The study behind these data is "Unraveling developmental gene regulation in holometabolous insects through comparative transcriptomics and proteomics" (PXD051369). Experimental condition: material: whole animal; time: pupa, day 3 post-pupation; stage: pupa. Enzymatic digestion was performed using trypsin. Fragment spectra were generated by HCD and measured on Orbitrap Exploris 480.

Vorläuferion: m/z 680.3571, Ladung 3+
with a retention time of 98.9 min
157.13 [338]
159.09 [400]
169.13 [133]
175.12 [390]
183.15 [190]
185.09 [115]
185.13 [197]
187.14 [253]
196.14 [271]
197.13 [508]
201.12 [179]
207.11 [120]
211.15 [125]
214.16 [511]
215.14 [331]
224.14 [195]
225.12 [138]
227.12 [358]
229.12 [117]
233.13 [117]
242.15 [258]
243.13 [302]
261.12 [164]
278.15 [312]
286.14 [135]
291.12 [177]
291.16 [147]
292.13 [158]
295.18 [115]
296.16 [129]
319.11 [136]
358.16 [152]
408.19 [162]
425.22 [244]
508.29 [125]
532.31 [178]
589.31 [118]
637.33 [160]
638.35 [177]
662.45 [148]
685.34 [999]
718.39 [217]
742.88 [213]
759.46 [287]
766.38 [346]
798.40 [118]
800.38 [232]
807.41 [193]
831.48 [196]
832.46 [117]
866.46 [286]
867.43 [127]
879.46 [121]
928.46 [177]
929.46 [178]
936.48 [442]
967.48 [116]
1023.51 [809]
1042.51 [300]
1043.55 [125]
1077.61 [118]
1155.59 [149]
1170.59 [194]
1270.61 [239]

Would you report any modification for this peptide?
The answer is no.

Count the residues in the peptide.
17 residues in total.

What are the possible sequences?
QLALETIDLNKDPYFMK (firm)

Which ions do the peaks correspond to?
214.16 = a2+; 224.14 = b2-H2O+; 225.12 = b2-NH3+; 242.15 = b2+; 261.12 = y2-NH3+; 278.15 = y2+; 295.18 = b3-H2O+; 296.16 = b3-NH3+; 408.19 = y3-NH3+; 425.22 = y3+; 638.35 = b6-H2O+; 685.34 = y5+; 742.88 = y12++; 798.40 = y13-H2O++; 807.41 = y13++; 866.46 = b8-H2O+; 928.46 = y7+; 929.46 = y7+ M+1; 1042.51 = y8+; 1155.59 = y9+; 1270.61 = y10+

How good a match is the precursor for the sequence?
From the calculated m/z, 680.3554, an error of +2.4 ppm follows.

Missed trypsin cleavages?
The number of missed sites is 1: after K11.